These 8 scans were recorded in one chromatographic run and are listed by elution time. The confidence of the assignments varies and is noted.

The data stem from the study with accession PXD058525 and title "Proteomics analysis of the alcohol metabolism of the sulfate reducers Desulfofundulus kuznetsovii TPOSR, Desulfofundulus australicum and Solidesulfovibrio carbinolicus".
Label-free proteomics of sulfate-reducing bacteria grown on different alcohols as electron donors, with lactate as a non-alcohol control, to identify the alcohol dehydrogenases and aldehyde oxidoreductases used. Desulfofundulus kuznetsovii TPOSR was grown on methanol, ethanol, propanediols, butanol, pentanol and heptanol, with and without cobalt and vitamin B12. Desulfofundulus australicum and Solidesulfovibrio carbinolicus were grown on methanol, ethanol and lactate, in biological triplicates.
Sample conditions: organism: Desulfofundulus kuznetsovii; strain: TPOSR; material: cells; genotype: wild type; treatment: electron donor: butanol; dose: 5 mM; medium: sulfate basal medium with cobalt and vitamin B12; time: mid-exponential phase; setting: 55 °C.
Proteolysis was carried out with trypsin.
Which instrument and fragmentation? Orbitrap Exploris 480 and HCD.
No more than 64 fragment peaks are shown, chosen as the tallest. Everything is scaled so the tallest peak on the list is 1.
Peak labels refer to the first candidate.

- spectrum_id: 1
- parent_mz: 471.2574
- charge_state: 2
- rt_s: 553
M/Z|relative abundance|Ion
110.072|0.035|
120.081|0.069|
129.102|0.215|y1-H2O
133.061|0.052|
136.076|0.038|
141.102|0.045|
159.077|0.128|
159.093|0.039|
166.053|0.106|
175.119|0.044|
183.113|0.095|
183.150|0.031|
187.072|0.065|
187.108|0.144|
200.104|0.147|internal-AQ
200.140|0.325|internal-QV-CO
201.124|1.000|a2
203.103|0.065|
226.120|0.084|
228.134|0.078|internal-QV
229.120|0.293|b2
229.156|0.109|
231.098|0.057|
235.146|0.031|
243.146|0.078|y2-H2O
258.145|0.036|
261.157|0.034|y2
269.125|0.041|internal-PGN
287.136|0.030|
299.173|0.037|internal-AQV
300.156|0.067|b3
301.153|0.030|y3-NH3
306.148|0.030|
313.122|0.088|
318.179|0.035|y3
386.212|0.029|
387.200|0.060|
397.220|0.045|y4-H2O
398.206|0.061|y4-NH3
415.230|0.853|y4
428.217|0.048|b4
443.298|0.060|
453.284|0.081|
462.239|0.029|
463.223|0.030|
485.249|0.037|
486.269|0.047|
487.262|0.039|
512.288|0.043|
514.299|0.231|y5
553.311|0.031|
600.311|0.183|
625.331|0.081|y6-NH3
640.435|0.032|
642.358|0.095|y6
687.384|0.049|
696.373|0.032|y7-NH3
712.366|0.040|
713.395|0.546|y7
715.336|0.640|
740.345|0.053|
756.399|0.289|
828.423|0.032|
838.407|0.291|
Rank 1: DIAQVPGNK 95%
Mods: none
Intensity explained: 55%

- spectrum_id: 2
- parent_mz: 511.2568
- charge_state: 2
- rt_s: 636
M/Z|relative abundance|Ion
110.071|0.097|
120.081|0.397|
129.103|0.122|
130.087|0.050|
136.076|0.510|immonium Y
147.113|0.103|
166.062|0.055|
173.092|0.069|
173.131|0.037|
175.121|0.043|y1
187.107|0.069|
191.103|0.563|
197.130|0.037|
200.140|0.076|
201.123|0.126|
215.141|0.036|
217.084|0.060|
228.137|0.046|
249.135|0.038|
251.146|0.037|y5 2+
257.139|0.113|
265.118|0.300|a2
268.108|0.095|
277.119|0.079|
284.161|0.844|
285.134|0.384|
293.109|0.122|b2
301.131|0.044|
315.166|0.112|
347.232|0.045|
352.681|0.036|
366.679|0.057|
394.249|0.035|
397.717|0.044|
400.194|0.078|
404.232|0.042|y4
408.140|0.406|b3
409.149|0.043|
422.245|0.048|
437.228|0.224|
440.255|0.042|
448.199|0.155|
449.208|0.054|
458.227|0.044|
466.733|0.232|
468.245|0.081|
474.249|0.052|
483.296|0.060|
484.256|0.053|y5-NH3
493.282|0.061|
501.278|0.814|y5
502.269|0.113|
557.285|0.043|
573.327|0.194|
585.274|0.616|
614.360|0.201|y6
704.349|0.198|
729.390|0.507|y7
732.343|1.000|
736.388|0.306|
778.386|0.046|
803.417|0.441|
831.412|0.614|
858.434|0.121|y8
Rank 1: YEDLPASAR 75% or another sequence or form 25%

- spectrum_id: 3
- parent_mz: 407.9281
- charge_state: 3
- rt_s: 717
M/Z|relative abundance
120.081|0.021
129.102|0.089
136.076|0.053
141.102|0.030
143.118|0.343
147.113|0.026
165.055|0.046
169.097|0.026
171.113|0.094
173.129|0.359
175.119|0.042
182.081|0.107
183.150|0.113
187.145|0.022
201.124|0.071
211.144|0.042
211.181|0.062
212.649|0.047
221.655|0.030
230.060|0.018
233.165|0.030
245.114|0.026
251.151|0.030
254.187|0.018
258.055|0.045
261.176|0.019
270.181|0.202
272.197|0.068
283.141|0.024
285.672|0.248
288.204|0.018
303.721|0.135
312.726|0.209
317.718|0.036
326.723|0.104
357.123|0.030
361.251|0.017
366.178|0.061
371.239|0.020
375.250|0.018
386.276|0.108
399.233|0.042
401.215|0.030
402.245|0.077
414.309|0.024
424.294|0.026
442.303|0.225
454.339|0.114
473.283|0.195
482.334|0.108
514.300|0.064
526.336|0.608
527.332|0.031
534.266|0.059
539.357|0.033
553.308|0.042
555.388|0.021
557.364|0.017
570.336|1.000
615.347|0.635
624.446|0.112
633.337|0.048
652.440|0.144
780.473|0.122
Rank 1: unassigned

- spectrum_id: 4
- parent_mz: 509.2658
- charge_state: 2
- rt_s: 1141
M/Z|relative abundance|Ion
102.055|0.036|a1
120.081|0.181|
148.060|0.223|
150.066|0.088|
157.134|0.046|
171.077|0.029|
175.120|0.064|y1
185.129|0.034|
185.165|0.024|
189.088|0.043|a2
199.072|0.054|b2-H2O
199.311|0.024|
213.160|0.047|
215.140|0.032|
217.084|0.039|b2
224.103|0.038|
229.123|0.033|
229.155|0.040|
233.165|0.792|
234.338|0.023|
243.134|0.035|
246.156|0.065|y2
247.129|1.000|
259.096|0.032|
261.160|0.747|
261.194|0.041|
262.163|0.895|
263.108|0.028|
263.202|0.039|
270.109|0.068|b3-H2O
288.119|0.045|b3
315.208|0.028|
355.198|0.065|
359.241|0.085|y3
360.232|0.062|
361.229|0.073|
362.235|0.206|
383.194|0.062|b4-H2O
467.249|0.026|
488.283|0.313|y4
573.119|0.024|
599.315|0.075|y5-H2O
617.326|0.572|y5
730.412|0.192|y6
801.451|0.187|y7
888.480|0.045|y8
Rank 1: ESALEEIAR 99%
Mods: none
Intensity explained: 28%

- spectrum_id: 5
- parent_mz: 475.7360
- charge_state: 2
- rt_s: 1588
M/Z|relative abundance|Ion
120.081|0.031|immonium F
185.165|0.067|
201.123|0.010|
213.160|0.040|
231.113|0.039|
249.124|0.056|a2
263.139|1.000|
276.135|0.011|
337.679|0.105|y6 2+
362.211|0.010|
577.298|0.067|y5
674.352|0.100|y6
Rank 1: EFPPDAFK 70% or another sequence or form 30%

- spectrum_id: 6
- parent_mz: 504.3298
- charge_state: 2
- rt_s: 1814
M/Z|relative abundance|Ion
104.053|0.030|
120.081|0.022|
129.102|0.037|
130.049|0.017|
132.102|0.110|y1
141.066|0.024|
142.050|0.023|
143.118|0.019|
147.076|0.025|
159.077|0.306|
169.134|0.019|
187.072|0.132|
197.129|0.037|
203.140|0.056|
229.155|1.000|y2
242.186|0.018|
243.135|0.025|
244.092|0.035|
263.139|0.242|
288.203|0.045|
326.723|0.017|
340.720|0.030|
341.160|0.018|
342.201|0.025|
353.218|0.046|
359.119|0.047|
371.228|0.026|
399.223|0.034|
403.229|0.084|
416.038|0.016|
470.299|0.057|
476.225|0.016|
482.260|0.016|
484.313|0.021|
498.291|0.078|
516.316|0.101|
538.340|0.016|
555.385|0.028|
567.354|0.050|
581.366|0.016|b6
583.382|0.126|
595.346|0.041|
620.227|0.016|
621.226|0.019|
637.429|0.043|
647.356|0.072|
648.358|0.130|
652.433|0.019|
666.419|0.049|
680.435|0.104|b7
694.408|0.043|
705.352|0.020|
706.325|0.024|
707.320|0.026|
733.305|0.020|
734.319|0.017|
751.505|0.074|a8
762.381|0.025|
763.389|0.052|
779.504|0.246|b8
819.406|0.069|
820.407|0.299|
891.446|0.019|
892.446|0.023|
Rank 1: LASIPVVVPL 50% or another sequence or form 50%

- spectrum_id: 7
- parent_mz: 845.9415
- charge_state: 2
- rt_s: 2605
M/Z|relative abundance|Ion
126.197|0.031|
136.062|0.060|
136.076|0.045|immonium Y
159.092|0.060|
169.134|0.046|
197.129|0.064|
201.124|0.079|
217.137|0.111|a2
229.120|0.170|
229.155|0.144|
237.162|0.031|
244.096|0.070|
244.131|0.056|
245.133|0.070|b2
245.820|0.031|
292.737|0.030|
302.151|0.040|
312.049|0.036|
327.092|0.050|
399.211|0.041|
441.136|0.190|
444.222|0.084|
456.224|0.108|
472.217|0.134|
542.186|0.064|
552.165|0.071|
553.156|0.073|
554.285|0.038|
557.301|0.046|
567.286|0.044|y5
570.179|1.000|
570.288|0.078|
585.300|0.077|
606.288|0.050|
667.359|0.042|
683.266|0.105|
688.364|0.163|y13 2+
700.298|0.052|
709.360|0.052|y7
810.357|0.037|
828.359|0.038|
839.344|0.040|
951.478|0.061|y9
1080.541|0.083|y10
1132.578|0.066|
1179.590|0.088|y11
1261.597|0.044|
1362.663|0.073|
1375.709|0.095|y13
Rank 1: MIAPVVEEIAAEYAGK 90%
Mods: none
Intensity explained: 19%

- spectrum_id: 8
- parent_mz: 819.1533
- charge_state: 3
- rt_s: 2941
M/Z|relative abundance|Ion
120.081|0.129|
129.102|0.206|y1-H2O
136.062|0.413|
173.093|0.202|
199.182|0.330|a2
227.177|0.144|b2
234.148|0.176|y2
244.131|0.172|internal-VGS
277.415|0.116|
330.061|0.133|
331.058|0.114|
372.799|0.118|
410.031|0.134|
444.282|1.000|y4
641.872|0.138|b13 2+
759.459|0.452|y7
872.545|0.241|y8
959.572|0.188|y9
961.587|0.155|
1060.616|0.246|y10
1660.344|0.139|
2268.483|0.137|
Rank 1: LITQDGVKAIVGSLTSLTTIPISK 90%
Mods: none
Intensity explained: 65%